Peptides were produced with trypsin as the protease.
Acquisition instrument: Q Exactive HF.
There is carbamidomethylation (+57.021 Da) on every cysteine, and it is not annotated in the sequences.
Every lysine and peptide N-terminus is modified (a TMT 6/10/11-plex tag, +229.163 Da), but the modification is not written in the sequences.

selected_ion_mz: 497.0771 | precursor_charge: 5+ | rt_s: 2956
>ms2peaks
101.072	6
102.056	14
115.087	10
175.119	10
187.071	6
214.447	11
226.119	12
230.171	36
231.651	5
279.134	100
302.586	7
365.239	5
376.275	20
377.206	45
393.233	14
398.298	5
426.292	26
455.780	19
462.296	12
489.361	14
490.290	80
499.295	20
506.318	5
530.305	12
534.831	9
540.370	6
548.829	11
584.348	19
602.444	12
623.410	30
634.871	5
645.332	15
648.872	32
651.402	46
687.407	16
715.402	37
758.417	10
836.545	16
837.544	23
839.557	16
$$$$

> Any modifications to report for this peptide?
None to report.

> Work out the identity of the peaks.
175.119 [y1 +R], 530.305 [y4 +NLQ], 645.332 [y5 +D], 758.417 [y6 +I], 455.780 [b4^2+], 499.295 [b5^2+ +S], 548.829 [b6^2+ +V], 584.348 [b7^2+ +A], 648.872 [b8^2+ +E], 490.290 [b5-H2O^2+], 101.072 [imm Q], 102.056 [imm E], 230.171 [whole tag]

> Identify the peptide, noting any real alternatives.
KHADSVAELGEQIDNLQR
Est. probability: 99%
Also possible: nothing close

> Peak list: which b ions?
b4, b5, b6, b7 and b8.

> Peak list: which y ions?
y1, y4, y5 and y6.

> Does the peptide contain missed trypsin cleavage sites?
1, located after K1.

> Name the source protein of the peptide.
Myosin-2 (Myh2, G3UW82), residues 1202 to 1219; it is shared, with other genes numbering 5.